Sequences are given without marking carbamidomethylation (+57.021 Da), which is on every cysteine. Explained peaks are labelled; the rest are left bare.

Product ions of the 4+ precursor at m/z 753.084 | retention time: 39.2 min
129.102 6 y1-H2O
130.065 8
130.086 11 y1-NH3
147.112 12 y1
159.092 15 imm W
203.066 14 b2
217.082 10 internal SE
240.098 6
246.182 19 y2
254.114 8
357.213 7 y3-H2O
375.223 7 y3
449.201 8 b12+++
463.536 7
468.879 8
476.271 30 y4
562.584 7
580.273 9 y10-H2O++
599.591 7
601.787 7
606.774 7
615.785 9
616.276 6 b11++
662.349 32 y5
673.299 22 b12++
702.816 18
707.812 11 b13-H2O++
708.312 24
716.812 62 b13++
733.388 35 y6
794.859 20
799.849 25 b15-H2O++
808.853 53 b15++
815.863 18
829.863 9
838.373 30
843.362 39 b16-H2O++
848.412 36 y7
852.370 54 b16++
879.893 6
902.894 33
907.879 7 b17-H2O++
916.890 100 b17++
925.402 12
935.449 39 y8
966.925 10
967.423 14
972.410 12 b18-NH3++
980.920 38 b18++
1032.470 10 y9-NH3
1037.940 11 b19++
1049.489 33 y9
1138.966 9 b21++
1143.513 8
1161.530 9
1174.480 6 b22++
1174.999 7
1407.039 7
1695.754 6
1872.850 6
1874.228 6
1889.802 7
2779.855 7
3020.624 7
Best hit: SDSQNERRSGNNSPSSEQNSDAWTEVK (99%)
Chemical formula: C118H185N41O52 | Intensity explained: 70% | From protein: La-related protein 1-like (LOC113508673, A0A7E5X2W4) | Location: 751-777 | Protein's organism: Trichoplusia ni | Measured neutral mass: 3008.307 Da

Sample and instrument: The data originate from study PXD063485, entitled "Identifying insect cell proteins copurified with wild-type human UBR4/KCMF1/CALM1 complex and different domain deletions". The sample is from Trichoplusia ni. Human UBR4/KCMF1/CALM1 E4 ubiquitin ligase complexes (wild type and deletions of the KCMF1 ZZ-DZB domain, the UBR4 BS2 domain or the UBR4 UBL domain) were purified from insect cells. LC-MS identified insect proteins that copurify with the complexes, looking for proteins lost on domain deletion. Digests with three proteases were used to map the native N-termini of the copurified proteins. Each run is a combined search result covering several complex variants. Recorded for this sample: strain: High Five cells; material: purified recombinant human UBR4/KCMF1/CALM1 complex with copurified insect proteins; extract: HisTrap affinity and size-exclusion purification. Peptides were produced with trypsin as the protease. Fragmentation by HCD; spectra measured on Orbitrap Exploris 480.